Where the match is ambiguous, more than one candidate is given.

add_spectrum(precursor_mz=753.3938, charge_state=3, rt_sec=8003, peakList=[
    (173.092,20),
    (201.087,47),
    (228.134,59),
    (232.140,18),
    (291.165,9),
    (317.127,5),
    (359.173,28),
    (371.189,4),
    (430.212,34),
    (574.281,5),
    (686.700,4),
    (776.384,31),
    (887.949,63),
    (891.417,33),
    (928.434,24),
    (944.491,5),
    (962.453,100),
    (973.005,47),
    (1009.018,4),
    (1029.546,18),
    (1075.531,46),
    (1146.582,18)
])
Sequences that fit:
1. AELGLGASDLFKKPEQPADSGK (prob. 90%)
Monoisotopic mass: 2257.1590 Da
Mass error: +0.2 ppm
Intensity explained: 39%
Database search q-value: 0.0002
Protein: Aconitate hydratase B (acnB, Q88KF1)
Protein positions: 359-380
Protein's organism: Pseudomonas putida
Neutral mass: 2257.160 Da
Marked peaks: y17++ at 887.949 | y19++ at 973.005 | b2+ at 201.087 | y9+ at 928.434 | a2+ at 173.092 | y20++ at 1029.546 | y3+ at 291.165 | y6+ at 574.281 | y18++ at 944.491 | y20+++ at 686.700 | b4+ at 371.189
Apparently also in the isolation window: LNMAIADGSVSVDGR (2+, m/z 752.88): b2+ at 228.134 | y2+ at 232.140 | b3+ at 359.173 | b4+ at 430.212 | y8+ at 776.384 | y9+ at 891.417 | y10+ at 962.453 | y11+ at 1075.531

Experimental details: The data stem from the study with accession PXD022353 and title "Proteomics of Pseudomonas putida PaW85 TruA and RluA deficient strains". Species: Pseudomonas putida KT2440. Conditions of this sample: strain: PaW85 (KT2440 isogenic); material: whole cells; genotype: truA deletion; medium: M9 glucose + casamino acids; time: mid-log phase. Proteins were subjected to digestion with trypsin. Measurements were performed with LTQ Orbitrap XL as the instrument.